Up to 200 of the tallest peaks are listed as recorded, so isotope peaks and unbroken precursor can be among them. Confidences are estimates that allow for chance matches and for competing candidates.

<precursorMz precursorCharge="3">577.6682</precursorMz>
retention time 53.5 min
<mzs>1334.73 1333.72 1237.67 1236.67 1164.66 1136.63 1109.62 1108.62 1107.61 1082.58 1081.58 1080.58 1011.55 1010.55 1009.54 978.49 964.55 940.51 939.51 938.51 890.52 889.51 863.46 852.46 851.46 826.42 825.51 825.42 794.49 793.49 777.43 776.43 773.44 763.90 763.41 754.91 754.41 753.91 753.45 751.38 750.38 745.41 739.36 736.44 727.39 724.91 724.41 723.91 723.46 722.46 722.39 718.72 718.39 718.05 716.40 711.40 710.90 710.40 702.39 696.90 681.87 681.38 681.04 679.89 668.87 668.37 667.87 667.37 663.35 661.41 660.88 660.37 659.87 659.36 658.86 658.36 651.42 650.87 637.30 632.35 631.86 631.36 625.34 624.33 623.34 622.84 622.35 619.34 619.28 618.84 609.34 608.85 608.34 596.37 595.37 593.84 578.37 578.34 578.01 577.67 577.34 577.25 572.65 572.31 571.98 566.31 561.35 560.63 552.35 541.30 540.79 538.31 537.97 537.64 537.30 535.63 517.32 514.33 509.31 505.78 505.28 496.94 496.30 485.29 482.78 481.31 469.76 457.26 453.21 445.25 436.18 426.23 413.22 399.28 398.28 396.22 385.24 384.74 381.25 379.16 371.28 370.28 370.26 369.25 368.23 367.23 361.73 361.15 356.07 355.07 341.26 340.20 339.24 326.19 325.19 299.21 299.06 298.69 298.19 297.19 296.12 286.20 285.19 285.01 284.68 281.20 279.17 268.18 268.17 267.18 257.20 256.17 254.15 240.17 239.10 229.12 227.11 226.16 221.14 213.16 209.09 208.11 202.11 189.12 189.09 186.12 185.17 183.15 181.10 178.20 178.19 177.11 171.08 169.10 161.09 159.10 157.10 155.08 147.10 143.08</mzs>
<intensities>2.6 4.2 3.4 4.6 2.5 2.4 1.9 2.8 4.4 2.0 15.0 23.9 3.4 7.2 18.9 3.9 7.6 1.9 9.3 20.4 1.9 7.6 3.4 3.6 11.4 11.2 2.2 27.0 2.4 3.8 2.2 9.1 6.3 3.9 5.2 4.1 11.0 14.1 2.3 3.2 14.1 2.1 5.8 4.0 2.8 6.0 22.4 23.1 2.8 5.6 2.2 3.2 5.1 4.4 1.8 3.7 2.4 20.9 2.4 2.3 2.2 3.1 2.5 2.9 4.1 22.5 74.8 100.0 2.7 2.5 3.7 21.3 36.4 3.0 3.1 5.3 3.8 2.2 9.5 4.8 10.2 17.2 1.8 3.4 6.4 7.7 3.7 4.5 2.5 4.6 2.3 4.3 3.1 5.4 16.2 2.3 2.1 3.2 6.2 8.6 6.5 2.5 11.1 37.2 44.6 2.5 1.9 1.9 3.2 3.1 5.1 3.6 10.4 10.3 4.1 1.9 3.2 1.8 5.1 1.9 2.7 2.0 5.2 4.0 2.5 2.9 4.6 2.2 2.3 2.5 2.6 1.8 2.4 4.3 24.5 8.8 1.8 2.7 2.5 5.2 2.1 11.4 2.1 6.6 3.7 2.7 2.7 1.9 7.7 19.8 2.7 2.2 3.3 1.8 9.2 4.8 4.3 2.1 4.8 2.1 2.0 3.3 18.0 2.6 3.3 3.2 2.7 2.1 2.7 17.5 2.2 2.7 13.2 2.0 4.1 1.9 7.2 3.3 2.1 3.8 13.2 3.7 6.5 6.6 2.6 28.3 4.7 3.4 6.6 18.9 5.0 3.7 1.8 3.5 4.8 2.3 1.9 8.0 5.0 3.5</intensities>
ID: GKVLPGVAALDDVRIHA - 99%
PTMs: none | Mass error: -0.7 ppm | Matched intensity: 53% | Bond coverage: 14 of 16 | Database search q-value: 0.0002 | Residues the ladder does not order: G1-K2, H16-A17
Fragment annotation: y13++ (667.37), y13++ isotope (667.87), b2 (186.12), y7 (825.42), b4 (398.28), y10 (1080.58), y14++ (723.91), y13++ 2nd isotope (668.37), y14++ isotope (724.41), y6 (710.40), y8 (938.51), y9 (1009.54), b3 (285.19), b3-H2O (267.18), y5 (595.37), y10 isotope (1081.58), int(PGV) (254.15), a4 (370.28), y7 isotope (826.42), y8 isotope (939.51), int(PGVA) (325.19), int(PGVAA) (396.22), precursor+++ (577.67), int(PG) (155.08), y2 (227.11), y9 isotope (1010.55), y15++ (773.44), precursor+++ isotope (578.01), y14++ 2nd isotope (724.91), b8 (722.46), y5 isotope (596.37), y13-H2O++ (658.36), y4 (496.30), int(PGVAAL) (509.31), y10++ (540.79), y5++ (298.19), int(VL-CO) (185.17), y8++ (469.76), y12 (1236.67), y12++ (618.84), y12++ isotope (619.34), b4 isotope (399.28), y13 (1333.72), y13++ 3rd isotope (668.87), int(VL) (213.16), b7 (651.42), b9 (793.49), y6 isotope (711.40), int(AA) (143.08), b2-NH3 (169.10), y9 2nd isotope (1011.55), y12 isotope (1237.67), b3 isotope (286.20), precursor+++ 2nd isotope (578.34), b6 (552.35), y13-H2O++ isotope (658.86), y10++ isotope (541.30), y13-H2O++ 2nd isotope (659.36), b8 isotope (723.46), int(AAL) (256.17), b8++ (361.73), b3-NH3 (268.17), y9++ (505.28), int(KVL) (341.26), int(VLPG) (367.23), y13 isotope (1334.73), b4-NH3 (381.25), y7++ (413.22), b9 isotope (794.49), b12 (1136.63), a3 (257.20), y3 (340.20), b3-H2O isotope (268.18), y5++ isotope (298.69), a4 isotope (371.28), y10 2nd isotope (1082.58), int(GV) (157.10), y8 2nd isotope (940.51), y9++ isotope (505.78), int(LD) (229.12), int(PGVA) isotope (326.19)
Another precursor seems to contribute: QPSTGPSLLDKAKGYLG (3+), giving y2 (189.12), y5 (537.30), y6 (608.34), y7 (736.44), y8 (851.46), y9 (964.55), y11 (1164.66)

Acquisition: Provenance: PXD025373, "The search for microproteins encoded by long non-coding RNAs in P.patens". The sample was sourced from Physcomitrium patens. Endogenous peptide extraction as described previously; LC-MS/MS on a Q Exactive HF. Was there a digestion step? No, the peptides were measured without protease treatment. Instrument and fragmentation method: Q Exactive HF, HCD.